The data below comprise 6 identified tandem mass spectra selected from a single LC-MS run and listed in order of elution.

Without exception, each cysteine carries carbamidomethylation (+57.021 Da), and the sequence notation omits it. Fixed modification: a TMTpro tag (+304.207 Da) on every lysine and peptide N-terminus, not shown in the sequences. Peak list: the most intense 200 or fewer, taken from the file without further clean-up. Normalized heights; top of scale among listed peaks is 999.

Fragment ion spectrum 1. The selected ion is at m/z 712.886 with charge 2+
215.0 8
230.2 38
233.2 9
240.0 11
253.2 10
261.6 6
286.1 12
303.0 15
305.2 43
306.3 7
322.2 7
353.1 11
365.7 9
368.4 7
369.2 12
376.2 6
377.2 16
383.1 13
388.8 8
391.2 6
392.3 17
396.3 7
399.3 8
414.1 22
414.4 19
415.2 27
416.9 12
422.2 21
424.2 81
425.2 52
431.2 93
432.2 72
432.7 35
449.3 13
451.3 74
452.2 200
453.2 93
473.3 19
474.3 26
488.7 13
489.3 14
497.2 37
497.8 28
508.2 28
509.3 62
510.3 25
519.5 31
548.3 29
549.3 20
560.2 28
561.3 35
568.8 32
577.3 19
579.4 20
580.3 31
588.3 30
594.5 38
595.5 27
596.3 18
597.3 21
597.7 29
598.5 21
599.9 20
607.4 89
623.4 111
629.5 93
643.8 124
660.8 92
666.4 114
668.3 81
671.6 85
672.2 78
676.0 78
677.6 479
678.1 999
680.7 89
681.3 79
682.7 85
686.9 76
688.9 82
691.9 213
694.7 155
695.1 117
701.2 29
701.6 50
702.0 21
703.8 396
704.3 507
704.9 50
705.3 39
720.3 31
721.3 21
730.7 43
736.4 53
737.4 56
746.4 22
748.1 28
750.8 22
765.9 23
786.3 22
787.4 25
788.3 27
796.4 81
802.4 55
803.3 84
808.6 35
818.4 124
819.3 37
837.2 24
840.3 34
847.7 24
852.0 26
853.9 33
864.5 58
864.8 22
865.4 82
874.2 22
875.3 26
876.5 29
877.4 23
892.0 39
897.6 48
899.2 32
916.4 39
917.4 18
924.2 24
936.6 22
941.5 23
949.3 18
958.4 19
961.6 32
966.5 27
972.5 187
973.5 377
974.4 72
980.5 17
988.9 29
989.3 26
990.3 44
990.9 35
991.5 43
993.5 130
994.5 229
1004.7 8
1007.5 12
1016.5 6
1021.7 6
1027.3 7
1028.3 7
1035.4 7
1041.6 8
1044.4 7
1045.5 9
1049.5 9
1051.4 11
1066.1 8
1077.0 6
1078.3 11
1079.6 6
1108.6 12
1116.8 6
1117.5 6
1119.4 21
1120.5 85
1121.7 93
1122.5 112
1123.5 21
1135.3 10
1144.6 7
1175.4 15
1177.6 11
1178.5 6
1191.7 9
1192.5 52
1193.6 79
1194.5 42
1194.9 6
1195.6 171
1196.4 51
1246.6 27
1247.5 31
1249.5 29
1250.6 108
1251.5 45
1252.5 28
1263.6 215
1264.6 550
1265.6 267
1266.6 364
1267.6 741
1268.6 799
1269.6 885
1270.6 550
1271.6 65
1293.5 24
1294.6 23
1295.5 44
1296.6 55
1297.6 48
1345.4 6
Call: FGLNQEQAGR picked at isotope +1
Est. probability: 0.85
From protein: Nucleic acid/nucleotide deaminase of polymorphic system toxin (KY5_3319c, A0A291QA14)
Explained peaks: a1 424.2, y4 431.2, b1 452.2, b2 509.3, b2 isotope 510.3, y5 560.2, prec-NH3++ 704.3, b4 736.4, y7 802.4, b5 864.5, y9 972.5, b6 993.5, b7 1121.7, b8 1192.5, b9 1249.5

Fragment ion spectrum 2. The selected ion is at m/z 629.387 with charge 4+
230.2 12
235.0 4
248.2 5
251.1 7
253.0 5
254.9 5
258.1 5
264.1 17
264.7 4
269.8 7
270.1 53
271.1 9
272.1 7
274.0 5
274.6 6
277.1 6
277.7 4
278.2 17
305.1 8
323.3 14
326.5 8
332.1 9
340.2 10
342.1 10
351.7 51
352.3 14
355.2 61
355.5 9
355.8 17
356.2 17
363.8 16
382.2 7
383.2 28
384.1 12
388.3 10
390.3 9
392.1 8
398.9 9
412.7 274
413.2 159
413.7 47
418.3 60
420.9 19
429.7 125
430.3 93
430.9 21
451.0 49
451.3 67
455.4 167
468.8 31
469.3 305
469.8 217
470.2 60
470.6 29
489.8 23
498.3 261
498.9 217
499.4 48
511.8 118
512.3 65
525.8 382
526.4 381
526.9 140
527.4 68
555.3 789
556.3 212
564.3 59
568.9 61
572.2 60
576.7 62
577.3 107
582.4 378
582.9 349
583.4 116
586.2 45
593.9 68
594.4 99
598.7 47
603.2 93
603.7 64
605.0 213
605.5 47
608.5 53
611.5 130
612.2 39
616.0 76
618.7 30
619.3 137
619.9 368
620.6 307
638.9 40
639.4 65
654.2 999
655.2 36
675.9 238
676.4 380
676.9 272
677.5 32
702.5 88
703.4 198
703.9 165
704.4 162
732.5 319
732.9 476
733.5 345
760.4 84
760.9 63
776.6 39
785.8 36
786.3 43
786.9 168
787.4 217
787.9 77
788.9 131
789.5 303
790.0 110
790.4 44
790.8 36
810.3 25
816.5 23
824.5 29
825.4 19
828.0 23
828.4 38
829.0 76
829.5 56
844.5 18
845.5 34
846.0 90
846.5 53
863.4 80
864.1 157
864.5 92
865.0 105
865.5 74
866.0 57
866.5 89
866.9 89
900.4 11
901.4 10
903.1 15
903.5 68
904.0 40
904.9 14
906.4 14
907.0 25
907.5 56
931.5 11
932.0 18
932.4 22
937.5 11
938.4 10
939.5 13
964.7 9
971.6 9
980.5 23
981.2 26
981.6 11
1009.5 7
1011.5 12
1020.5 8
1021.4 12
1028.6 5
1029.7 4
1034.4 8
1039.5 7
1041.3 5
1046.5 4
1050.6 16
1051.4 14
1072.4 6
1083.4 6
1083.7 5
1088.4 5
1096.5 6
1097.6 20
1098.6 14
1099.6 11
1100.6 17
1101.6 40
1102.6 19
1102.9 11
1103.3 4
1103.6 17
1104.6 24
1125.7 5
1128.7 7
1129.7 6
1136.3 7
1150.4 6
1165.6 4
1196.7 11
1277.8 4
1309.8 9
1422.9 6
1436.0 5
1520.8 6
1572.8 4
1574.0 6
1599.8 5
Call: LHPGDIILLELHRPGPK picked at isotope +1
Est. probability: 0.99
From protein: Putative serine protease (KY5_1493, A0A291Q463)
Explained peaks: b5++ 412.7, b1 418.3, y1 451.3, b6++ 469.3, y6++ 498.3, b7++ 525.8, b2 555.3, b2 isotope 556.3, b8++ 582.4, b13+++ 605.0, y3 605.5, y8++ 619.9, b9++ 638.9, y15+++ 654.2, y9++ 676.4, y4 702.5, b10++ 703.4, y10++ 732.9, b11++ 760.4, y11++ 789.5, b5 824.5, b5 isotope 825.4, b12++ 828.4, y12++ 845.5

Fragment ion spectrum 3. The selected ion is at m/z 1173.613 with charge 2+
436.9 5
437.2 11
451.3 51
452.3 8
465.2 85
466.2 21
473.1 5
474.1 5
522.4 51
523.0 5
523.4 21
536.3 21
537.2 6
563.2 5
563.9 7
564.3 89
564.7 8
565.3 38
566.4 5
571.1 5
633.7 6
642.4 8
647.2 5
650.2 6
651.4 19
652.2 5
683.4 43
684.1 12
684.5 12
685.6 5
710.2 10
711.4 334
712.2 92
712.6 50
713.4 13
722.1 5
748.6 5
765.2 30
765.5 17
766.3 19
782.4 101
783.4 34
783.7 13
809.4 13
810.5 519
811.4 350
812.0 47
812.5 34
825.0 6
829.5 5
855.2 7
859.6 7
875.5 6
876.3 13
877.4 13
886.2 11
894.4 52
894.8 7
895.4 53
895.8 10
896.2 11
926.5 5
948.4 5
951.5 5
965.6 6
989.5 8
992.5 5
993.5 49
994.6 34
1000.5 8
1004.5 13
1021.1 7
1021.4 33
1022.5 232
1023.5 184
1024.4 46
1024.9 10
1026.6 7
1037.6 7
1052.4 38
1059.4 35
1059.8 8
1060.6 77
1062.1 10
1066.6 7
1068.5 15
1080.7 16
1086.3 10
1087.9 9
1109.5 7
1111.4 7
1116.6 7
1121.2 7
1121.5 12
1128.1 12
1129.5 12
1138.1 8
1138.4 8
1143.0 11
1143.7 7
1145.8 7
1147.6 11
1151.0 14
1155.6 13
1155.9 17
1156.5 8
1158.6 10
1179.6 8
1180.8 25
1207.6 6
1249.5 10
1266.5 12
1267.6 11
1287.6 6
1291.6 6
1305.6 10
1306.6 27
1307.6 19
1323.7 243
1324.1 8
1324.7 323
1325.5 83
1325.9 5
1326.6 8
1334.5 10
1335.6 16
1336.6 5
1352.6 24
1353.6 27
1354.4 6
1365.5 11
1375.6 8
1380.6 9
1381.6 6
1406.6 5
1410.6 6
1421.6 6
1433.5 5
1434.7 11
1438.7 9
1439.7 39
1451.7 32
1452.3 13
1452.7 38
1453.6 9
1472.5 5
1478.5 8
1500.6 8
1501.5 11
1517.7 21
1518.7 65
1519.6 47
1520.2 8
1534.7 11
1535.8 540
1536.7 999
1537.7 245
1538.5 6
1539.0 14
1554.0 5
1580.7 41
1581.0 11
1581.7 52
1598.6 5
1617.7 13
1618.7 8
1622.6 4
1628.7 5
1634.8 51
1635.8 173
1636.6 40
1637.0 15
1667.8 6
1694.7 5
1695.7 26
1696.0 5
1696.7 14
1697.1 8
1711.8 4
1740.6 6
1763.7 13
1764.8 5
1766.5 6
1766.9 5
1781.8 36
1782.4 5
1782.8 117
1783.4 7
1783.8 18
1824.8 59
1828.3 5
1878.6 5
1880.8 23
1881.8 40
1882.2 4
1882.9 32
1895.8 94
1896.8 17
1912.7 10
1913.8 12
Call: CVFVPDGSWVEN(deam)EAK
Est. probability: 0.90
From protein: Sugar ABC transporter sugar-binding protein (KY5_6173, A0A291QHK6)
Explained peaks: y1 451.3, y1 isotope 452.3, b1 465.2, b1 isotope 466.2, y2 522.4, a2 536.3, b2 564.3, a3 683.4, b3 711.4, b3 isotope 712.2, a4 782.4, b4 810.5, b4 isotope 811.4, y5 895.4, b6 1022.5, b6 isotope 1023.5, y9-H2O 1306.6, y9-H2O isotope 1307.6, y9 1324.7, y9 isotope 1325.5, b9 1352.6, y10 1439.7, b10 1451.7, y11-H2O 1518.7, y11 1536.7, y11 isotope 1537.7, b11 1580.7, y12 1635.8, y12 isotope 1636.6, b12 1695.7, y13 1782.8, b13 1824.8, b14 1895.8, b14 isotope 1896.8

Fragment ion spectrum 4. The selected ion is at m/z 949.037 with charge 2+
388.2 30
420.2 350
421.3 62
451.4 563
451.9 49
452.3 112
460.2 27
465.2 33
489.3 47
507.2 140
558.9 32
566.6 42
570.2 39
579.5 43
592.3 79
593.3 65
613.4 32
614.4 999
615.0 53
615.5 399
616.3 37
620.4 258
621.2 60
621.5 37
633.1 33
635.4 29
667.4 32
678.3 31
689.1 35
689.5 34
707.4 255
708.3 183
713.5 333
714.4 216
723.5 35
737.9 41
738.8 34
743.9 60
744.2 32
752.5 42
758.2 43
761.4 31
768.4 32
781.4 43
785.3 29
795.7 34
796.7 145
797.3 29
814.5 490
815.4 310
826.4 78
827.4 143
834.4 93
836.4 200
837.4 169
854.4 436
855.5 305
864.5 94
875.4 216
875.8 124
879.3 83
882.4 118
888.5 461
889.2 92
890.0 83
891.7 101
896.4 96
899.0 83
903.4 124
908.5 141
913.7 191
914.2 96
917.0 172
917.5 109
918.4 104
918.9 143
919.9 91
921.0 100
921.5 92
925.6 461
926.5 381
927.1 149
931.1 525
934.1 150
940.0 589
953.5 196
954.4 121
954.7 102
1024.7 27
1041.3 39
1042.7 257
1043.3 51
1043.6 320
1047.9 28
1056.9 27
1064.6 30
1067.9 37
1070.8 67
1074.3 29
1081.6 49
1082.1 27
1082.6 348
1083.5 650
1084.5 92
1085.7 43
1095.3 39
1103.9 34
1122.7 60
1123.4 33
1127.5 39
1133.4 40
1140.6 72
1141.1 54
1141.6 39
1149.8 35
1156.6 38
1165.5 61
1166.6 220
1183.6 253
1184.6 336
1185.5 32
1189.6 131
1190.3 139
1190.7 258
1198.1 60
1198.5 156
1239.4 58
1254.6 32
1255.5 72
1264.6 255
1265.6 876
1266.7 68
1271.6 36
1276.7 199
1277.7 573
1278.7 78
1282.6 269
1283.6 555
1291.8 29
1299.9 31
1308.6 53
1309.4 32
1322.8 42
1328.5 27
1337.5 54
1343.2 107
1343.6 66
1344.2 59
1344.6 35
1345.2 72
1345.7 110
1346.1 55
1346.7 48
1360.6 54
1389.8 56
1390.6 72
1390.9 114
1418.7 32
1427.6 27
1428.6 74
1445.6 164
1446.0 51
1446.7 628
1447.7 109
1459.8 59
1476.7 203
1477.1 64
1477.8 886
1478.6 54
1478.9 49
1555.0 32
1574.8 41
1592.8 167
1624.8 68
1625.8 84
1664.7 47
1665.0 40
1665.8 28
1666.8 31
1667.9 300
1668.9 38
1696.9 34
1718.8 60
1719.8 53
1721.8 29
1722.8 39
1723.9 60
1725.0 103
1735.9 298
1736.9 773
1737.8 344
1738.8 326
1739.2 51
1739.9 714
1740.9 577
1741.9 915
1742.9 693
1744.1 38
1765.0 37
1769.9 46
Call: DSLSFVETVYK picked at isotope +1
Est. probability: 0.99
From protein: N-Acetyl-D-glucosamine ABC transport system, sugar-binding protein (KY5_5558c, A0A291QGC8)
Explained peaks: b1 420.2, b1 isotope 421.3, y1 451.4, b2-H2O 489.3, b2 507.2, y2 614.4, b3 620.4, b3 isotope 621.2, b4 707.4, y3 713.5, y4 814.5, y4 isotope 815.4, b5-H2O 836.4, b5 854.4, b5 isotope 855.5, b6 953.5, b6 isotope 954.4, y6 1042.7, b7-H2O 1064.6, b7 1082.6, b8-H2O 1165.5, b8 1183.6, y7 1189.6, b9-H2O 1264.6, y8 1276.7, b9 1282.6, y9 1389.8, b10 1445.6, y10-NH3 1459.8, y10 1476.7

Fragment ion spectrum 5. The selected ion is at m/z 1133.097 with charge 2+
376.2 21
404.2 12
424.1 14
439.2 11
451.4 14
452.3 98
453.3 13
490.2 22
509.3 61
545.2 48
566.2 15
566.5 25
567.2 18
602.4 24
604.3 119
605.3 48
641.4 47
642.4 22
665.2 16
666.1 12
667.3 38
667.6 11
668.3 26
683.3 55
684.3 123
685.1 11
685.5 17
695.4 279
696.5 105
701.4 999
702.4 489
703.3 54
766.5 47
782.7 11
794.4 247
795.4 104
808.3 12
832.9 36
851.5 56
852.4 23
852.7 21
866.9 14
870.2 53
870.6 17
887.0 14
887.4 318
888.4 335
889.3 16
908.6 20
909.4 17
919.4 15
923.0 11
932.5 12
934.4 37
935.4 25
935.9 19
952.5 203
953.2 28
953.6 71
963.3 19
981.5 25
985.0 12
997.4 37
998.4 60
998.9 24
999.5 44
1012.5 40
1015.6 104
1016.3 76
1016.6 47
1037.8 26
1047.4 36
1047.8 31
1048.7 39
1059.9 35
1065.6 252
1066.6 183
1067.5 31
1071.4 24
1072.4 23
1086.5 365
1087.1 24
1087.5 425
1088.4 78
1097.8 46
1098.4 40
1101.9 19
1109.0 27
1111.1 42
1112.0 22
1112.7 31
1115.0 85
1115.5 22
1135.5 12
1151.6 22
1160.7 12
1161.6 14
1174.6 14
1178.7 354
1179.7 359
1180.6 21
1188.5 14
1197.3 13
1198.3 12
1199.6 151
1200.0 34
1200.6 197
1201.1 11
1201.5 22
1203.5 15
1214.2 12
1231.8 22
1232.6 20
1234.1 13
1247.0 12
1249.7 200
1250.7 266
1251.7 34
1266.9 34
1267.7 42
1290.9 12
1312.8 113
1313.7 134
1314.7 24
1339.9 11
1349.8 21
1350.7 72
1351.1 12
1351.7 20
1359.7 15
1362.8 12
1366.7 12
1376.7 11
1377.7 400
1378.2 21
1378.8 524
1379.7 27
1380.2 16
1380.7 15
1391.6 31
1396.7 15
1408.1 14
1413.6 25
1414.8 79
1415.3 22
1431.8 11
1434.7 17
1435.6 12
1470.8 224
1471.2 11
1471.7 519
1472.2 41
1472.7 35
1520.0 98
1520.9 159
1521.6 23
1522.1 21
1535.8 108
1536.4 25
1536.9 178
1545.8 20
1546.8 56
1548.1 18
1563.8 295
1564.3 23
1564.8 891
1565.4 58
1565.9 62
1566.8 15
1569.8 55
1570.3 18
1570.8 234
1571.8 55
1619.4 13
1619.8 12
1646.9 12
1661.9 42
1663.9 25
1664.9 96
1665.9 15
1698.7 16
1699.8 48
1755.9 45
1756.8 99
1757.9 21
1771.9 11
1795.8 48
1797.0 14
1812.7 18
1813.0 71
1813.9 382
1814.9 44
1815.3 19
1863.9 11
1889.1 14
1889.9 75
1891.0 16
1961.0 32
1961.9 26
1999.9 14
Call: FGGEVGTLIAQ(deam)WPPMGSGR
Est. probability: 0.85
From protein: Neprosin PEP catalytic domain-containing protein (KY5_7519, A0A291QLY1)
Explained peaks: y4 376.2, b1 452.3, b1 isotope 453.3, y5-NH3 490.2, b2 509.3, y6 604.3, y6 isotope 605.3, y7-H2O 683.3, y7-NH3 684.3, y7-NH3 isotope 685.1, b4 695.4, b4 isotope 696.5, y7 701.4, y7 isotope 702.4, a5 766.5, b5 794.4, b5 isotope 795.4, b6 851.5, b6 isotope 852.4, y8 887.4, b7 952.5, y9-H2O 998.4, b8 1065.6, b8 isotope 1066.6, y10 1087.5, y10 isotope 1088.4, b9 1178.7, y11 1200.6, b10-H2O 1231.8, b10-H2O isotope 1232.6, b10 1249.7, y12 1313.7, y12 isotope 1314.7, a11 1350.7, b11 1378.8, b11 isotope 1379.7, y13 1414.8, y14 1471.7, a12 1536.9, b12-H2O 1546.8, b12 1564.8, y15 1570.8, y15 isotope 1571.8, b13 1661.9, y16 1699.8, y17 1756.8, y17 isotope 1757.9, y18-H2O 1795.8, y18-H2O isotope 1797.0, y18 1813.9, y18 isotope 1814.9, b15 1889.9, b15 isotope 1891.0

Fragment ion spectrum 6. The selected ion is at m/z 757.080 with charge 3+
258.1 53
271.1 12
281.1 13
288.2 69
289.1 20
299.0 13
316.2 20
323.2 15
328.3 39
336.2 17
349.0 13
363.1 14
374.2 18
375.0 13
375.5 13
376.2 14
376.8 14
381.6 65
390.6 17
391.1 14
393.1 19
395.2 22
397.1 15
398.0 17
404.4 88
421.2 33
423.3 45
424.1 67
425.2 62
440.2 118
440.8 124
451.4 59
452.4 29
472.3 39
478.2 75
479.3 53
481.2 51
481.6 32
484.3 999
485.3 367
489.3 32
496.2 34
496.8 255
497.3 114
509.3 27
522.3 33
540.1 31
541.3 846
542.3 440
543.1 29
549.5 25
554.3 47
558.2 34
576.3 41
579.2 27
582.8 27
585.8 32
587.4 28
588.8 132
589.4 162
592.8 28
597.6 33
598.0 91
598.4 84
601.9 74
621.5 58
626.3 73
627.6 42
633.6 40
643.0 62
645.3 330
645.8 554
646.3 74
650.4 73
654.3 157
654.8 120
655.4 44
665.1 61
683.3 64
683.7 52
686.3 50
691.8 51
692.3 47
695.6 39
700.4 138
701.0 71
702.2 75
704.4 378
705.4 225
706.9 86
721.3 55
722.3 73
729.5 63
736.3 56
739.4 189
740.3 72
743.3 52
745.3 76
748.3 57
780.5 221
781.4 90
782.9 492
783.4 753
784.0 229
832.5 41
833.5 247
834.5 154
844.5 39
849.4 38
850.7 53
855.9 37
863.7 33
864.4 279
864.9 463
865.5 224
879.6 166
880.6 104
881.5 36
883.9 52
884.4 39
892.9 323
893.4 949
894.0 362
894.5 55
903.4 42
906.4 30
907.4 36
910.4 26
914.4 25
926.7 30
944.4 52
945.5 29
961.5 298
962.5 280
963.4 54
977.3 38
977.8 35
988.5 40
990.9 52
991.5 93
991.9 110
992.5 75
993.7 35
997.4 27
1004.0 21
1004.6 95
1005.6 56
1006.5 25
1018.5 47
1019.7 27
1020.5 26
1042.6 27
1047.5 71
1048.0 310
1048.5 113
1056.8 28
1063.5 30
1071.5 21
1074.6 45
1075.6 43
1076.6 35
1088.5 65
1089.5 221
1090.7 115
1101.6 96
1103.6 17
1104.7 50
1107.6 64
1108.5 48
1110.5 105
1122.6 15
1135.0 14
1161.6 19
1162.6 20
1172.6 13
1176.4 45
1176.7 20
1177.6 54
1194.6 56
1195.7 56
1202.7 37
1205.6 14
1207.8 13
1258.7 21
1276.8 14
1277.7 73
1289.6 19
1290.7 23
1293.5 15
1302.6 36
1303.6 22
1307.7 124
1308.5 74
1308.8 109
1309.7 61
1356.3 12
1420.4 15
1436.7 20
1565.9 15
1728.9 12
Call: GMSTVVLDSIQEYGPVLR picked at isotope +1
Est. probability: 0.99
From protein: PNPLA domain-containing protein (KY5_6746c, A0A291QJW7)
Explained peaks: y2 288.2, b6++ 440.2, y4 484.3, y4 isotope 485.3, b7++ 496.8, y5 541.3, b9-H2O++ 588.8, b9++ 598.0, b10-H2O++ 645.3, b10++ 654.3, y6 704.4, y6 isotope 705.4, b5 780.5, b5 isotope 781.4, b12++ 783.4, y7 833.5, y7 isotope 834.5, b13++ 864.9, b6 879.6, b6 isotope 880.6, b14++ 893.4, y8 961.5, b16++ 991.5, b17++ 1048.0, y9 1074.6, b8-H2O 1089.5, b8-H2O isotope 1090.7, b8 1107.6, b8 isotope 1108.5, y10 1161.6, b9 1194.6, b10 1307.7

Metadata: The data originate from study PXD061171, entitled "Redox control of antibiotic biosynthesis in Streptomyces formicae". Source species: Streptomyces formicae. Digestion was done with trypsin. Instrument: Orbitrap Eclipse (fragmentation by CID). MS2 resolution: low (0.5 m/z tolerance).